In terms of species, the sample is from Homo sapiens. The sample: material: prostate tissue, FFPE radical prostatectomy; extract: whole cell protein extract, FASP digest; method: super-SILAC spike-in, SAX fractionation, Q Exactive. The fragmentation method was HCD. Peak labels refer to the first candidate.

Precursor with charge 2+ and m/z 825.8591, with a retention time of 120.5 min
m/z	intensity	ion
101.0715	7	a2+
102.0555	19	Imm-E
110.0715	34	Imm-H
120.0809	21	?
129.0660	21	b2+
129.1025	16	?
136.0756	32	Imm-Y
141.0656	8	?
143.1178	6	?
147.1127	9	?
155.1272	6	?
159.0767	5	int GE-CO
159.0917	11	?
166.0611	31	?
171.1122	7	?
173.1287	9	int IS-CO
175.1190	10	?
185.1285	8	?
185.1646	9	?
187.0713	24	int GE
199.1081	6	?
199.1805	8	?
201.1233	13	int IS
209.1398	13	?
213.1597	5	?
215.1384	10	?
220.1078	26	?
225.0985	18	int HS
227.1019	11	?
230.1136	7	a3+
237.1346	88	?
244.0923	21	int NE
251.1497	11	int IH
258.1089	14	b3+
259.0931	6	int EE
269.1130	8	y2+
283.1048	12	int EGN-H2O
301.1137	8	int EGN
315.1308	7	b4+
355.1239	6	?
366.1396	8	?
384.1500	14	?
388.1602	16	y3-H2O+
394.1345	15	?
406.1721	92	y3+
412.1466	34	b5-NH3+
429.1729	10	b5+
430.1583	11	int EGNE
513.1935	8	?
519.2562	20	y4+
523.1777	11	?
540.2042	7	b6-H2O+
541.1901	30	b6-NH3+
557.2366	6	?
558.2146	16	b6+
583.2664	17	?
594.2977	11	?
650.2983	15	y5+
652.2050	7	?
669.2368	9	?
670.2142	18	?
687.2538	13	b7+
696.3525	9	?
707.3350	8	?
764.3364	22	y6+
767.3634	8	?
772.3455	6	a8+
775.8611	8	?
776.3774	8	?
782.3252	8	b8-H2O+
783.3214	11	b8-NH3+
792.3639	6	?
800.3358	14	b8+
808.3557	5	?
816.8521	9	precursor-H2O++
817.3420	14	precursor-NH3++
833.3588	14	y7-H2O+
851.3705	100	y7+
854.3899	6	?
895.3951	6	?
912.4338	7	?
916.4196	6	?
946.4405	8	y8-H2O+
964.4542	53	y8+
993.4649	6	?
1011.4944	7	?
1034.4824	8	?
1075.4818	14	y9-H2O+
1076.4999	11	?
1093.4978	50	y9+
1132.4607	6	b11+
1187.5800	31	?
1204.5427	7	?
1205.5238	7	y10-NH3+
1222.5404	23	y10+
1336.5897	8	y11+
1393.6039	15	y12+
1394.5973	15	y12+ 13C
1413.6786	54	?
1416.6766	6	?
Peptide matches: {"AGEGNEEISNMIHSY": "high"}
PTMs: none
Mass error: +2.7 ppm
Explained intensity: 59%
Protein's organism: Homo sapiens
Observed mass: 1649.704 Da